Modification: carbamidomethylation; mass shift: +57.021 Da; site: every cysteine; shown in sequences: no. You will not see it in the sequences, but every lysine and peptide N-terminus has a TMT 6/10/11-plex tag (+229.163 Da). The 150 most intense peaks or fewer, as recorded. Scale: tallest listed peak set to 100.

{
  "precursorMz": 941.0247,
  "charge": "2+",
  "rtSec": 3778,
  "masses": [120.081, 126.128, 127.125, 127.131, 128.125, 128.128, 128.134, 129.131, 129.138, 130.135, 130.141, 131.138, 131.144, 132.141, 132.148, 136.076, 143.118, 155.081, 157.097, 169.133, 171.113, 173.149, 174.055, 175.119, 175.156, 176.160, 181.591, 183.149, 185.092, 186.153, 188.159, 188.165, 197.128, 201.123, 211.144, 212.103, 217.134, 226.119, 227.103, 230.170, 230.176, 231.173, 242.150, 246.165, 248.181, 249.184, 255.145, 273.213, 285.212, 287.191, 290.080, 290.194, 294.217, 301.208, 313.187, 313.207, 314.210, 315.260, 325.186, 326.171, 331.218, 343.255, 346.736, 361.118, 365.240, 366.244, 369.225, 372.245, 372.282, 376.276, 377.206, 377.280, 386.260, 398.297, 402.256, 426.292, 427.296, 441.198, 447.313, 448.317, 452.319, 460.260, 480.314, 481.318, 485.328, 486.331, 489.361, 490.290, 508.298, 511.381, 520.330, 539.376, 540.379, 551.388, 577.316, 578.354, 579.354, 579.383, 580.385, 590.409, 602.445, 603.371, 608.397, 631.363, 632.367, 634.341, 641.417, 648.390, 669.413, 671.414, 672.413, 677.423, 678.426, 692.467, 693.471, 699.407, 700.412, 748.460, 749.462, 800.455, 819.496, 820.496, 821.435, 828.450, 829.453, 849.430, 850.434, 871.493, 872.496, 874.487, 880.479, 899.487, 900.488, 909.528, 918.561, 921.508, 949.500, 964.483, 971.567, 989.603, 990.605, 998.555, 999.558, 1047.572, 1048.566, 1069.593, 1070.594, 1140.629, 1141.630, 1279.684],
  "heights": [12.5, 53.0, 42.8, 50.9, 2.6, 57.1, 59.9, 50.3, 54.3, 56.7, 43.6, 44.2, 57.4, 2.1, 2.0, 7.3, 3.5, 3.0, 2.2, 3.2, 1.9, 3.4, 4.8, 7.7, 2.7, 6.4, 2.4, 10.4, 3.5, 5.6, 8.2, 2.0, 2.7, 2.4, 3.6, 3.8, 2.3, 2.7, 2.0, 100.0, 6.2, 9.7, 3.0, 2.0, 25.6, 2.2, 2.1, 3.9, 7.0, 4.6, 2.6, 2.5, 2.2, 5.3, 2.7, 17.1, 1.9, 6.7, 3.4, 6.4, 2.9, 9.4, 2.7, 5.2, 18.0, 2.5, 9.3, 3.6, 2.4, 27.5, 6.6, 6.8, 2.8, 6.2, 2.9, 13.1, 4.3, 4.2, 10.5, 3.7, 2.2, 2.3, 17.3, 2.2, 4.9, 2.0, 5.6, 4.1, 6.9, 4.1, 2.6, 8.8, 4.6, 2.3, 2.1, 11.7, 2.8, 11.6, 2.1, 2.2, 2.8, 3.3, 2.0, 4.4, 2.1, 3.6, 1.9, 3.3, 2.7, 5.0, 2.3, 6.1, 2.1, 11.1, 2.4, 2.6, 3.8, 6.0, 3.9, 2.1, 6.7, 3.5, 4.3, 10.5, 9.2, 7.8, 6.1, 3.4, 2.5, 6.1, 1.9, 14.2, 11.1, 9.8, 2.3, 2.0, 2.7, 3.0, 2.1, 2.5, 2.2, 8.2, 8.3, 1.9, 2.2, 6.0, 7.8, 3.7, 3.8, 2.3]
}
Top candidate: M[Oxidation]LLCEAVAAVMAK
Confidence: 0.90
Molecular formula: C76[13C]8H147N17[15N]2O22S3 | Theoretical neutral mass: 1880.0339 Da | Mass error: +0.5 ppm | Intensity explained: 66% | Bonds covered: 11 of 12 | From protein: Arginine--tRNA ligase, cytoplasmic (Rars1, P40329) | Residues whose order the peaks leave open: C4-E5
Peak labels:
376.28  y_1
447.31  y_2
578.35  y_3
677.42  y_4
748.46  y_5
819.50  y_6
918.56  y_7
989.60  y_8
377.21  b_1
490.29  b_2
603.37  b_3
426.29  b_2-CH4SO
539.38  b_3-CH4SO
699.41  b_4-CH4SO
828.45  b_5-CH4SO
899.49  b_6-CH4SO
998.56  b_7-CH4SO
1069.59  b_8-CH4SO
1140.63  b_9-CH4SO
230.17  cleaved tag
126.13  reporter ion
127.13  reporter ion
127.13  reporter ion
128.13  reporter ion
128.13  reporter ion
128.13  reporter ion
129.13  reporter ion
129.14  reporter ion
130.14  reporter ion
130.14  reporter ion
131.14  reporter ion
131.14  reporter ion
132.14  reporter ion iso1
132.15  reporter ion iso1
231.17  cleaved tag iso1
377.28  y_1 iso1
427.30  b_2-CH4SO iso1
448.32  y_2 iso1
540.38  b_3-CH4SO iso1
579.35  y_3 iso1
678.43  y_4 iso1
749.46  y_5 iso1
820.50  y_6 iso1
829.45  b_5-CH4SO iso1
900.49  b_6-CH4SO iso1
990.61  y_8 iso1
999.56  b_7-CH4SO iso1
1070.59  b_8-CH4SO iso1
1141.63  b_9-CH4SO iso1

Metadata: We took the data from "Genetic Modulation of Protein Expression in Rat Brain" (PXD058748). The origin of the sample is Rattus norvegicus. Sample details: material: whole brain. Cleavage enzyme: trypsin. For these measurements the instrument was Orbitrap Fusion and fragmentation was done by HCD.